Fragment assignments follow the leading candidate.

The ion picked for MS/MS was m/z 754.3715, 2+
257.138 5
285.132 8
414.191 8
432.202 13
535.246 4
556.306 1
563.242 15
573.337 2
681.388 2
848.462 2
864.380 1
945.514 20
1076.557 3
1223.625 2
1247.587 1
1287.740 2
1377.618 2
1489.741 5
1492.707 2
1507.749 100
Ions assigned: [(257.138, "a2"), (285.132, "b2"), (414.191, "b3-H2O"), (432.202, "b3"), (535.246, "a4"), (556.306, "y5-NH3"), (563.242, "b4"), (573.337, "y5"), (848.462, "y8"), (864.380, "b7"), (945.514, "y9"), (1076.557, "y10"), (1223.625, "y11"), (1507.749, "prec")]
Best candidate: HFFMPGFAPLTSR 0.99
Precursor error: -10.4 ppm
Intensity explained: 94%
Observed mass: 1506.728 Da
Order not fixed by the main ion series: H1-F2, G6-F7, P9-R13

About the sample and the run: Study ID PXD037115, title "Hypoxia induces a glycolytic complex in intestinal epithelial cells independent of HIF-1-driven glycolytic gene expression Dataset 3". Sample: Homo sapiens. The study asks how hypoxia promotes glycolysis beyond HIF-1-driven transcription of glycolytic enzymes. Rate-limiting glycolytic enzymes were immunoprecipitated from Caco-2 intestinal epithelial cells kept in normoxia or hypoxia (1% O2), and their interactomes were analysed by mass spectrometry. Sample conditions: strain: Caco-2; material: cells. Digestion: trypsin. What were the spectra measured on? Q Exactive. These are deconvoluted peaks, so an ion of higher charge, the precursor included, can appear at its 1+ m/z.